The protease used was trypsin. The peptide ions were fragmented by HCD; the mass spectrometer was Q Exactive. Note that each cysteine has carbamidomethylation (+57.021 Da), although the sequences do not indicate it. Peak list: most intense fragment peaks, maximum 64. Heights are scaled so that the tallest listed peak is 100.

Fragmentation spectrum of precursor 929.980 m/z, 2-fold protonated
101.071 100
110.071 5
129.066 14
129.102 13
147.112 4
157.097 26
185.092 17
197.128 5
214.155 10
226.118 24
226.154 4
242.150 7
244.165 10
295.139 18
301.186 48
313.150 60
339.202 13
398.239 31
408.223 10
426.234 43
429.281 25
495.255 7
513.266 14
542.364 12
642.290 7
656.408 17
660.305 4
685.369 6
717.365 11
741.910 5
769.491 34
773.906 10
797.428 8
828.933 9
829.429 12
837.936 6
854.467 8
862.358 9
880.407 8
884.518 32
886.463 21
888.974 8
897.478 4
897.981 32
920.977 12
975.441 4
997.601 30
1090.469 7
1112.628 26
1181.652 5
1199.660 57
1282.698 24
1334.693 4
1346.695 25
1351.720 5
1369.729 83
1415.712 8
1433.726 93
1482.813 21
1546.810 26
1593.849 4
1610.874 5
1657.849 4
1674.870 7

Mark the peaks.
147.112 y1 +K | 244.165 y2 +P | 301.186 y3 +G | 429.281 y4 +K | 542.364 y5 +L | 656.408 y6 +N | 769.491 y7 +L | 884.518 y8 +D | 997.601 y9 +I | 1112.628 y10 +D | 1199.660 y11 +S | 1346.695 y12 +M(ox) | 1433.726 y13 +S | 717.365 y13++ | 1546.810 y14 +I | 773.906 y14++ | 1674.870 y15 +Q | 837.936 y15++ | 886.463 y16++ +P | 185.092 b2 +SP | 313.150 b3 +Q | 426.234 b4 +I | 513.266 b5 +S | 660.305 b6 +M(ox) | 862.358 b8 +SD | 975.441 b9 +I | 1090.469 b10 +D | 129.102 y1-H2O | 226.154 y2-H2O | 1181.652 y11-H2O | 1282.698 y12-CH4SO | 1369.729 y13-CH4SO | 1415.712 y13-H2O | 685.369 y13-CH4SO++ | 1482.813 y14-CH4SO | 741.910 y14-CH4SO++ | 1610.874 y15-CH4SO | 1657.849 y15-NH3 | 828.933 y15-H2O++ | 829.429 y15-NH3++ | 854.467 y16-CH4SO++ | 295.139 b3-H2O | 408.223 b4-H2O | 495.255 b5-H2O | 642.290 b6-H2O | 157.097 a2 | 398.239 a4 | 897.981 prec-CH4SO++ | 920.977 prec-H2O++ | 214.155 int. QI-CO | 226.118 int. PQ | 242.150 int. QI | 339.202 int. PQI | 101.071 imm Q

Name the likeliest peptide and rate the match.
SPQISM(ox)SDIDLNLKGPK
Estimated probability: 99%
Other possibilities: none found